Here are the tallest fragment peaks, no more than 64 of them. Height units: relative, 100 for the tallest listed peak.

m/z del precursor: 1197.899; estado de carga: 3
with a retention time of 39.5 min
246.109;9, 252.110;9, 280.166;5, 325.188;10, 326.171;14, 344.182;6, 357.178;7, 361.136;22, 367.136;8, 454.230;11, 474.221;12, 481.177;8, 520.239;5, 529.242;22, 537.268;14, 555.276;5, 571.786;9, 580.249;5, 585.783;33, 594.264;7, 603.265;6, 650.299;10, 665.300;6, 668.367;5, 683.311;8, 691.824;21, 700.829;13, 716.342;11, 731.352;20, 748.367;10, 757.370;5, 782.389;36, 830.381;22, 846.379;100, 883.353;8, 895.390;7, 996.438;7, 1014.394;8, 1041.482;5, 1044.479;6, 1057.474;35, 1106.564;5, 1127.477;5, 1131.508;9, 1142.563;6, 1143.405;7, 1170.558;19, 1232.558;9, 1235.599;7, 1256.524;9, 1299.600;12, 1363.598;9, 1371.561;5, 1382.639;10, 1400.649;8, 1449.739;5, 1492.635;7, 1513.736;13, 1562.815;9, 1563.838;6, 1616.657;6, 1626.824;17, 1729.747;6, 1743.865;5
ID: DM(ox)VRNVDPNIETLITQDIEM(ox)TSDVNHNDIAF
Assignment confidence: probable, 90%
Runners-up: none
Formula: C150H239N41O57S2; Theoretical neutral mass: 3590.6505 Da; Matched intensity: 69%; Bonds covered: 13 of 30; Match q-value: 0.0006
Assigned peaks:
int(NH) 252.110
int(PNI) 325.188
int(IET-H2O) 326.171
int(IET) 344.182
b6-H2O²⁺ 357.178
int(HND) 367.136
int(PNIE) 454.230
int(NHND) 481.177
b9-H2O²⁺ 520.239
b9²⁺ 529.242
int(PNIET) 555.276
b10²⁺ 585.783
b11²⁺ 650.299
int(PNIETL) 668.367
b12-H2O²⁺ 691.824
b12²⁺ 700.829
y6 716.342
b6 731.352
b13-H2O²⁺ 748.367
b13²⁺ 757.370
y7 830.381
b7 846.379
y9 1044.479
b9 1057.474
b10-CH4SO 1106.564
y10 1131.508
a10 1142.563
b10 1170.558
y11 1232.558
b11-CH4SO 1235.599
b11 1299.600
b12-H2O 1382.639
b12 1400.649
b13-CH4SO 1449.739
b13 1513.736
b14-CH4SO 1562.815
b14 1626.824

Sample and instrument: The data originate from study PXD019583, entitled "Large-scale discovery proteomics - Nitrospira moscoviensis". The sample was obtained from Nitrospira moscoviensis. Sample conditions: strain: M-1; genome: NZ_CP011801.1; material: cells; medium: NOB mineral salts medium with nitrite; setting: membrane bioreactor, steady state; extract: membrane protein fraction (DDM solubilised). enzyme=chymotrypsin. Spectra were acquired on Q Exactive.